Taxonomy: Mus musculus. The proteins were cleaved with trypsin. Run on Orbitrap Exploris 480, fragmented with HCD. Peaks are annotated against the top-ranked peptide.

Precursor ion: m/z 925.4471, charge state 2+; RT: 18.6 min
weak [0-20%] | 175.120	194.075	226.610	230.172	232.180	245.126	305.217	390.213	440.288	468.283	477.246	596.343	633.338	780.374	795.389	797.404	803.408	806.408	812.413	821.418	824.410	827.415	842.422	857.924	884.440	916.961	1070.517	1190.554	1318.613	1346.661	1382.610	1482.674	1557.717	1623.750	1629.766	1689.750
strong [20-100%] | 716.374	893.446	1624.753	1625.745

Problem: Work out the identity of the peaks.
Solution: {"y1": 175.12, "y2-NH3": 245.13, "whole tag": 305.22, "y3": 390.21, "a1": 440.29, "b1": 468.28, "y4": 477.25, "b2": 596.34, "y6": 633.34, "y7-CH4SO": 716.37, "y7": 780.37, "precursor-CH4SO++": 893.45, "b7": 1070.52, "y12-CH4SO": 1190.55, "y13-CH4SO": 1318.61, "y13": 1382.61}

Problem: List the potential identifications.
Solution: [TMTpro]-YQSSQGDM[Oxidation]GVSQSR (confident)